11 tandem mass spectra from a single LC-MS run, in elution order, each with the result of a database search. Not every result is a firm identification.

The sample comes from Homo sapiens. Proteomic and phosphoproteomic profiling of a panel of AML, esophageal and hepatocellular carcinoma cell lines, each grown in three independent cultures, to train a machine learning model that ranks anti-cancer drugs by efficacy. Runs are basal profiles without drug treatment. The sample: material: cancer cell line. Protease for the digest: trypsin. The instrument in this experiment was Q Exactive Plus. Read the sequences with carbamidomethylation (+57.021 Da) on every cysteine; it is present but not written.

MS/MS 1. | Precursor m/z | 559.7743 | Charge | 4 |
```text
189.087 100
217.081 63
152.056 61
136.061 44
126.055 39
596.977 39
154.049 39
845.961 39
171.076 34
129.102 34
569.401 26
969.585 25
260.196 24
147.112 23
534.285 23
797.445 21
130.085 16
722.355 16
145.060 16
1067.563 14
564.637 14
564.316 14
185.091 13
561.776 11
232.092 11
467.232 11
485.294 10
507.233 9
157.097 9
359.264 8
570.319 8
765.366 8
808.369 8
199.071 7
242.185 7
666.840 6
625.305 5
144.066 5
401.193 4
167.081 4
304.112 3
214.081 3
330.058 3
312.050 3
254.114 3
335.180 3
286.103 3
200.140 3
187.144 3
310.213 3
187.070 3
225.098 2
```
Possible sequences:
  SESGSPSAGGHSKPPHS(ph)PLVLK, fairly high, 90%
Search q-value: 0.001; Species: Homo sapiens
Peak annotations: 129.102 y1-H2O, 130.085 y1-NH3, 145.060 int. SG, 147.112 y1, 157.097 int. SP-CO, 167.081 int. SP-H2O, 185.091 int. SP, 189.087 a2, 199.071 b2-H2O, 214.081 int. SGS-H2O, 217.081 b2, 225.098 int. HS, 232.092 int. SGS, 242.185 y2-H2O, 260.196 y2, 286.103 b3-H2O, 304.112 b3, 310.213 int. PLV, 359.264 y3, 485.294 y9-H3PO4²⁺, 507.233 int. PSAGGH, 534.285 y9²⁺, 569.401 y5, 596.977 y17³⁺, 797.445 y16-H3PO4²⁺, 969.585 y9-H3PO4, 1067.563 y9

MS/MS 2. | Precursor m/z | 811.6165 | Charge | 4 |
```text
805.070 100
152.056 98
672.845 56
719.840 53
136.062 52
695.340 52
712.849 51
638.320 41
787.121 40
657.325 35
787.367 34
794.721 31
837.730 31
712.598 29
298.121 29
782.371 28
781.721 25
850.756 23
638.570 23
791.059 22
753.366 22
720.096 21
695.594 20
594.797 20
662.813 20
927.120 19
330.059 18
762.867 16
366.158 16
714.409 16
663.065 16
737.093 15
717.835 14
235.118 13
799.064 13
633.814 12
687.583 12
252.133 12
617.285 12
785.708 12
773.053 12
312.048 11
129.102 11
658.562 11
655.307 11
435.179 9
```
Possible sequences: no reliable match

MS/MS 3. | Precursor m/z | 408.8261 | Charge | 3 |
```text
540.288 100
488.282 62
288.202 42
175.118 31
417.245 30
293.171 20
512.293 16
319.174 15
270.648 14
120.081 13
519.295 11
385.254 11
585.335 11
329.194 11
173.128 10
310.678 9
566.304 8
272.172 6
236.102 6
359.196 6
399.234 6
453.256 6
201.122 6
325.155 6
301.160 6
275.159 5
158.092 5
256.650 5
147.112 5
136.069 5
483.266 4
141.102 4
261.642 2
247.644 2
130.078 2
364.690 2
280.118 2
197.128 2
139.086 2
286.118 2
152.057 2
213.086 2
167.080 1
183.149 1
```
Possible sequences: not identified

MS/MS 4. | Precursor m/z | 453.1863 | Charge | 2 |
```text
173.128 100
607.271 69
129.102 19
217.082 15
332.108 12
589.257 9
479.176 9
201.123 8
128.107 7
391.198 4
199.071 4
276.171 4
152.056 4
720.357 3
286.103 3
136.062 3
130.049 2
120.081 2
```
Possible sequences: none found

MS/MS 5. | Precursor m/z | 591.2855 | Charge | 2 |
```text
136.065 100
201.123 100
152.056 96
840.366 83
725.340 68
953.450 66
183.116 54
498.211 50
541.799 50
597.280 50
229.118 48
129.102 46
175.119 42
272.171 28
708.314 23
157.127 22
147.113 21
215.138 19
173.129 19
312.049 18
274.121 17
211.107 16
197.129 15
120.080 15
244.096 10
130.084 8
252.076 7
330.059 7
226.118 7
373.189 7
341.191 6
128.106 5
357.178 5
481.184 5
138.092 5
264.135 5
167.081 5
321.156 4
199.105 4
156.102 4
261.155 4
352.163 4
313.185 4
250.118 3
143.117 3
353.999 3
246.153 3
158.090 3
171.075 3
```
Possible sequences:
  EVLDQVCYR, high, 99%
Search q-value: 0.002; Species: Homo sapiens
Peak annotations: 158.090 y1-NH3, 175.119 y1, 201.123 a2, 211.107 b2-H2O, 229.118 b2, 321.156 y2-NH3, 357.178 int. LDQ, 481.184 y3-NH3, 498.211 y3, 597.280 y4, 708.314 y5-NH3, 725.340 y5, 840.366 y6, 953.450 y7

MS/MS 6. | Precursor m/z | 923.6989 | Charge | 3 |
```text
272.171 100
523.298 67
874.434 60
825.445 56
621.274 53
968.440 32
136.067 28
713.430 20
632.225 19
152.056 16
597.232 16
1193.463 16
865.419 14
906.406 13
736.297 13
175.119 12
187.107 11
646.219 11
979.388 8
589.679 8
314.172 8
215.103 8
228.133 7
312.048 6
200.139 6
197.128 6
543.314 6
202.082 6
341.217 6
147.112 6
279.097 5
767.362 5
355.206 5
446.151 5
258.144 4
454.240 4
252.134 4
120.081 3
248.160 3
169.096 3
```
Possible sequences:
  YDS(ph)DGDKSDDLVVDVSNEDPAT(ph)PR, low, 50%
  YDSDGDKS(ph)DDLVVDVSNEDPAT(ph)PR, very low, 35%
Species: Homo sapiens
Peak annotations for the first candidate: 169.096 int. PA, 175.119 y1, 187.107 int. VS, 202.082 int. SN, 215.103 int. VD, 272.171 y2, 279.097 b2, 314.172 int. VVD, 355.206 y3-H3PO4, 446.151 int. SNED, 523.298 y5-H3PO4, 589.679 b10²⁺, 597.232 b11-H3PO4²⁺, 621.274 y5, 646.219 b11²⁺, 736.297 y6, 767.362 y7-H3PO4, 968.440 y9-H3PO4, 979.388 y8, 1193.463 b11-H3PO4

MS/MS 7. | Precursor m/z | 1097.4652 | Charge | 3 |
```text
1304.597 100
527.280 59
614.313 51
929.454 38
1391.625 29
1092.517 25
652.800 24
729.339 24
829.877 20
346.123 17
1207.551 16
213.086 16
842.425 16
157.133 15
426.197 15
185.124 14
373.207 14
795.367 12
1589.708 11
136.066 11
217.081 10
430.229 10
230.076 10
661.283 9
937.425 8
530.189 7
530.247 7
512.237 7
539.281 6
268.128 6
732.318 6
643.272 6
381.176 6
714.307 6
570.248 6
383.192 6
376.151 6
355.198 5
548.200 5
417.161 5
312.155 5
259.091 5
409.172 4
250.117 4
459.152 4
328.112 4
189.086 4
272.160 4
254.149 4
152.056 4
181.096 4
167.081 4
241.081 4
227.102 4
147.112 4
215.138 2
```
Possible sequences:
  ALSEEMADTLEEGSAS(ph)PTSPDYSLDSPGPEK, fairly high, 95%
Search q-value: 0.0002; Species: Homo sapiens
Peak annotations: 147.112 y1, 157.133 a2, 189.086 int. TS, 213.086 int. PD, 215.138 int. TL, 217.081 int. SE, 227.102 int. PE, 241.081 int. EE-H2O, 254.149 b3-H2O, 259.091 int. EE, 272.160 b3, 328.112 int. SEE-H2O, 346.123 int. SEE, 355.198 y3-H2O, 373.207 y3, 376.151 int. PDY, 381.176 int. PGPE, 383.192 b4-H2O, 430.229 y4, 512.237 b5-H2O, 527.280 y5, 530.247 b5, 614.313 y6, 643.272 b6-H2O, 652.800 y12²⁺, 661.283 b6, 714.307 b7-H2O, 729.339 y7, 732.318 b7, 795.367 y15²⁺, 829.877 y16-H3PO4²⁺, 842.425 y8, 929.454 y9, 937.425 y19-H3PO4²⁺, 1092.517 y10, 1207.551 y11, 1304.597 y12, 1391.625 y13

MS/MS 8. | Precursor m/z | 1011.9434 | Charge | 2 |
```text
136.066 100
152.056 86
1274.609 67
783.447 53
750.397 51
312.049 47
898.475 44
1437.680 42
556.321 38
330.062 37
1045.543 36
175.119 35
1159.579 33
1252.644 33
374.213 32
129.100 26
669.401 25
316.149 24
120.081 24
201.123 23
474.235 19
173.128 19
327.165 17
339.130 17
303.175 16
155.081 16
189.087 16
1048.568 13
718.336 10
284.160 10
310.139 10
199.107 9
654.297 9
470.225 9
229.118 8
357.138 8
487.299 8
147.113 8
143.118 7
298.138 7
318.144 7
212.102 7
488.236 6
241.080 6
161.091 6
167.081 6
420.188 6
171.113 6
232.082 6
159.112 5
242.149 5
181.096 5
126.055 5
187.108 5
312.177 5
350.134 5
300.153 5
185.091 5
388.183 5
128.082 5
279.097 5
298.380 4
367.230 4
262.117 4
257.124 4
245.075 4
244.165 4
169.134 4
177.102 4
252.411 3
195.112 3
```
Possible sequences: not identified

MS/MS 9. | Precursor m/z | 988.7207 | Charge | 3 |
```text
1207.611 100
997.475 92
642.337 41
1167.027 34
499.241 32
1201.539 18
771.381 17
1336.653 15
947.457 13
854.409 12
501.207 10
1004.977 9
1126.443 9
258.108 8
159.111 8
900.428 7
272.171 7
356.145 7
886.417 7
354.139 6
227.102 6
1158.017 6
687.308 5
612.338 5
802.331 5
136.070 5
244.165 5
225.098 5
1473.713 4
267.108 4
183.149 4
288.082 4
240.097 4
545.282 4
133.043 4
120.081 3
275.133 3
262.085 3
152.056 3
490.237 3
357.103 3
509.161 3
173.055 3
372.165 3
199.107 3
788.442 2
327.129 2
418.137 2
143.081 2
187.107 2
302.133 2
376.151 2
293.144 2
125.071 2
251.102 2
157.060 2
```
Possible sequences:
  SS(ph)TCS(ph)SGEDSVFSHEPLPEEPCLPR, very low, 20%
  SS(ph)TCSS(ph)GEDSVFSHEPLPEEPCLPR, very low, 20%
  S(ph)STCS(ph)SGEDSVFSHEPLPEEPCLPR, very low, 20%
  S(ph)STCSS(ph)GEDSVFSHEPLPEEPCLPR, very low, 15%
Peak annotations for the first candidate: 120.081 imm. F, 133.043 imm. C(cam), 157.060 b2-H3PO4, 159.111 int. SV-CO, 187.107 int. SV, 199.107 int. EP-CO, 225.098 int. SH, 227.102 int. EP, 258.108 b3-H3PO4, 262.085 int. TC, 267.108 int. HE, 272.171 y2, 302.133 int. DSV, 354.139 int. SHE, 356.145 int. PEE, 372.165 int. FSH, 418.137 b4-H3PO4, 490.237 y8-H2O²⁺, 499.241 y8²⁺, 501.207 int. FSHE, 545.282 y4, 642.337 y5, 771.381 y6, 854.409 y14²⁺, 900.428 y7, 947.457 y16²⁺, 997.475 y8, 1004.977 y17²⁺, 1207.611 y10, 1336.653 y11, 1473.713 y12

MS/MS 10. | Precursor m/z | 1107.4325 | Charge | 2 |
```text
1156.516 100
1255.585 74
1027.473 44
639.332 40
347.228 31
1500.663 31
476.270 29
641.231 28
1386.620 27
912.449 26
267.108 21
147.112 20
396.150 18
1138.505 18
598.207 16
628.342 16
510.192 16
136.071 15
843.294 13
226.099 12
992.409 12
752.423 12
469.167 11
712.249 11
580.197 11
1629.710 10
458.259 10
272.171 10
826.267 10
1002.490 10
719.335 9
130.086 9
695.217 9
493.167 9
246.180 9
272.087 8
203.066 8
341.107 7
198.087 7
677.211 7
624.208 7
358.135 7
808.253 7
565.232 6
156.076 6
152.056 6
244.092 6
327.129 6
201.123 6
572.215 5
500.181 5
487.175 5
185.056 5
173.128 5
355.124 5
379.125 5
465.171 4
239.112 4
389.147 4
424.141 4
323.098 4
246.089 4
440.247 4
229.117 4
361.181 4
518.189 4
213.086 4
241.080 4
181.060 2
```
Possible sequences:
  DSS(ph)SQENMVEDCLYETVK, low, 50%
  DSSS(ph)QENMVEDCLYETVK, very low, 35%
  DS(ph)SSQENMVEDCLYETVK, very low, 10%
Species: Homo sapiens
Peak annotations for the first candidate: 130.086 y1-NH3, 147.112 y1, 173.128 int. TV-CO, 185.056 b2-H2O, 201.123 int. TV, 203.066 b2, 229.117 int. VE, 244.092 int. EN, 246.089 int. NM, 246.180 y2, 272.087 b3-H3PO4, 347.228 y3, 389.147 int. DCL, 458.259 y4-H2O, 476.270 y4, 487.175 b5-H3PO4, 518.189 int. EDCL, 639.332 y5, 752.423 y6, 912.449 y7, 1027.473 y8, 1138.505 y9-H2O, 1156.516 y9, 1255.585 y10, 1386.620 y11, 1500.663 y12, 1629.710 y13

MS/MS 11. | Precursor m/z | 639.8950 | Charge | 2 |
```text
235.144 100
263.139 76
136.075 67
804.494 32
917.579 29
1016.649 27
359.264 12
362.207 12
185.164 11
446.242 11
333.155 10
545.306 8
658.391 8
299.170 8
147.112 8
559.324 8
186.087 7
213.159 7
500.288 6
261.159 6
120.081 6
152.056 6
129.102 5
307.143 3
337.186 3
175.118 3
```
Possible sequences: no confident match